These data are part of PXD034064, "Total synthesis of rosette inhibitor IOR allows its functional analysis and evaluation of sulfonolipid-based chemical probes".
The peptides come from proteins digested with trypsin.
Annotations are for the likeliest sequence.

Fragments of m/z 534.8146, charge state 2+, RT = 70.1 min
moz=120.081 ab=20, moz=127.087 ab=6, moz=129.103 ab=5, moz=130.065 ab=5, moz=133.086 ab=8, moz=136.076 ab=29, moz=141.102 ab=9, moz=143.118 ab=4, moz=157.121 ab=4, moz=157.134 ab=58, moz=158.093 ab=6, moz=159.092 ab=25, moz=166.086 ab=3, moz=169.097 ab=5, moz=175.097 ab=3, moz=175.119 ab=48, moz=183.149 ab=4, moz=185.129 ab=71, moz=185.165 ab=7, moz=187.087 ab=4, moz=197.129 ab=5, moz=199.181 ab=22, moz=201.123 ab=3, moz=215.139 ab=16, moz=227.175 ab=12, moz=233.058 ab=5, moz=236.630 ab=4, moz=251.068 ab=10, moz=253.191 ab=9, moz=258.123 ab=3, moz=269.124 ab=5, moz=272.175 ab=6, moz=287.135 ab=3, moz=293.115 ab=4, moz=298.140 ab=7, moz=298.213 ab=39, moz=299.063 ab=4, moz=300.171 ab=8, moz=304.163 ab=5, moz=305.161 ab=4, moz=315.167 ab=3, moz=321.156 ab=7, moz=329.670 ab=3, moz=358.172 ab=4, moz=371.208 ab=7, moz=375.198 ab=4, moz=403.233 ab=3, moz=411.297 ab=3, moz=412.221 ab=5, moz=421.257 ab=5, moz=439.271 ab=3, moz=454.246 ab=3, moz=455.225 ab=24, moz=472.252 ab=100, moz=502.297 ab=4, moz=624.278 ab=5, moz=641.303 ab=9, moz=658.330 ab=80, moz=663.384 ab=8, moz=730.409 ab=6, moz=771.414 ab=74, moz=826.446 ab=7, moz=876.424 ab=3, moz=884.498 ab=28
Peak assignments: [(175.119, "y1 +R"), (304.163, "y2 +E"), (375.198, "y3 +A"), (472.252, "y4 +P"), (236.630, "y4++"), (658.330, "y5 +W"), (329.670, "y5++"), (771.414, "y6 +L"), (884.498, "y7 +I"), (185.129, "b2 +AL"), (298.213, "b3 +I"), (411.297, "b4 +L"), (158.093, "y1-NH3"), (287.135, "y2-NH3"), (358.172, "y3-NH3"), (454.246, "y4-H2O"), (455.225, "y4-NH3"), (641.303, "y5-NH3"), (321.156, "y5-NH3++"), (157.134, "a2"), (141.102, "PA-CO internal"), (169.097, "PA internal"), (199.181, "LI-CO internal"), (227.175, "LI internal"), (272.175, "LW-CO internal"), (298.140, "PAE internal"), (300.171, "LW internal"), (159.092, "imm. W")]
Proposed peptide: ALILWPAER (near certain)
Mods: none; Theoretical neutral mass: 1067.6128 Da; Error: +1.8 ppm; Backbone bonds with an ion: 7 of 8; Protein: Uncharacterized protein (PTSG_10625, F2URW5); Position in protein: 157-165; Taxon: Salpingoeca rosetta; Residues whose order the peaks leave open: A1-L2